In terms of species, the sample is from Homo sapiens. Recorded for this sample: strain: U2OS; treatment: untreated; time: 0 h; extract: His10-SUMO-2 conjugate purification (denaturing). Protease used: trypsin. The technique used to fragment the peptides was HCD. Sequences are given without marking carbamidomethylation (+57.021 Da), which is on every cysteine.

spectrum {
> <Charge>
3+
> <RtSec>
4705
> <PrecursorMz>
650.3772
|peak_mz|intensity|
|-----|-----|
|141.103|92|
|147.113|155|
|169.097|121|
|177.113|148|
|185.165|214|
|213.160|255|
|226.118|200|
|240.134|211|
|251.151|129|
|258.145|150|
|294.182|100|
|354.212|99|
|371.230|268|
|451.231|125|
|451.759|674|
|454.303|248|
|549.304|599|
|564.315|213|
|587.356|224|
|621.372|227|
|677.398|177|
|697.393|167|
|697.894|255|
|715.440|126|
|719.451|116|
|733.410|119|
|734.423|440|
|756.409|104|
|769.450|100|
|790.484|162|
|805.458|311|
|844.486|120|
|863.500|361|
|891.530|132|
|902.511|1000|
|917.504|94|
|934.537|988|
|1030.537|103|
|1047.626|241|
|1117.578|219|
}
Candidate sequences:
1) (carb)-TLLLHLEALPAGKPASFK, probability 99%
Modified residues: carbamylation on the N-terminus | Formula: C91H149N23O24 | Precursor error: -2.5 ppm | Source protein: Ligand-dependent nuclear receptor corepressor-like protein (LCORL, Q8N3X6) | Species: Homo sapiens | Neutral mass: 1948.110 Da
Fragment annotation:
- 141.103: int. PA-CO
- 147.113: y1
- 169.097: int. PA
- 226.118: int. PAG
- 240.134: b2-H2O
- 251.151: int. LH
- 258.145: b2
- 294.182: y2
- 354.212: int. PAGK
- 371.230: b3
- 451.231: int. HLEA
- 451.759: y9++
- 549.304: y5
- 621.372: b5
- 677.398: y6
- 733.410: y14++
- 734.423: y7
- 805.458: y8
- 863.500: b7
- 902.511: y9
- 934.537: b8
- 1047.626: b9